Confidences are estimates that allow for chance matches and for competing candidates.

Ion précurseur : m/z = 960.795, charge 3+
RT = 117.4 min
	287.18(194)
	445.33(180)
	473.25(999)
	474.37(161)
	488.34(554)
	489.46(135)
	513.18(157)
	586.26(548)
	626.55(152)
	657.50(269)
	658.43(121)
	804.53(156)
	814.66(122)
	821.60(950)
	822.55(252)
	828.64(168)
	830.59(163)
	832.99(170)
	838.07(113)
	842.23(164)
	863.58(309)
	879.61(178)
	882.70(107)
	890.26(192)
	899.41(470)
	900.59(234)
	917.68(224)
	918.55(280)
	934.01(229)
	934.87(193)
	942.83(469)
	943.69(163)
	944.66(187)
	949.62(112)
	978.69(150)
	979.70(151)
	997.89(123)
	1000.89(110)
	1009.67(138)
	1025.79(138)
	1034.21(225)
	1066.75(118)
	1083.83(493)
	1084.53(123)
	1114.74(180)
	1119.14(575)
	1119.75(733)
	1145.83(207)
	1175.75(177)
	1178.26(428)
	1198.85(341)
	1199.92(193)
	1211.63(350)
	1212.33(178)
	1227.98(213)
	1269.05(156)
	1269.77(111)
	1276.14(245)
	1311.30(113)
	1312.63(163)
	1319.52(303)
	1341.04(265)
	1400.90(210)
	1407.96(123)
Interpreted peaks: y7 = 863.58 | y8 +D = 978.69 | y10 +GY = 1198.85 | y17 2+ = 997.89 | y19 2+ +DG = 1083.83 | y20 2+ +A = 1119.14 | y21 2+ +I = 1175.75 | y23 2+ +GE = 1269.05 | b9 = 830.59 | b17 2+ = 842.23 | b20 2+ +GYD = 1009.67 | b22 2+ +PI = 1114.74 | b24 2+ +FY = 1269.77 | b25 2+ +V = 1319.52 | y4-H2O = 488.34 | b17-H2O 2+ = 832.99 | y4-H2O isotope = 489.46 | y10 isotope = 1199.92
Sequence: GTVSGEIADGKYGENGFGYDPIFYVPK (prob. 0.99)
Modifications: none
Elemental formula: C133H190N30O42
Monoisotopic mass: 2879.3654 Da
Share of listed intensity explained: 28%
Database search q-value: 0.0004
From protein: dITP/XTP pyrophosphatase (SAV1152, P64309)
Position in protein: 133-159
Organism: Staphylococcus aureus

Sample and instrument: Sample: Staphylococcus aureus subsp. aureus str. Newman. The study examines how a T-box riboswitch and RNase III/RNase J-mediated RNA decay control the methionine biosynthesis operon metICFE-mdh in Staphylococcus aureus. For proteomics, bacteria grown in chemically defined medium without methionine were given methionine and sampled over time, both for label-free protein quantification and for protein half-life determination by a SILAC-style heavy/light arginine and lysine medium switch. Enzymatic digestion was performed using trypsin. Fragmentation was done with CID. Fragment masses are of low resolution, good to about 0.5 m/z.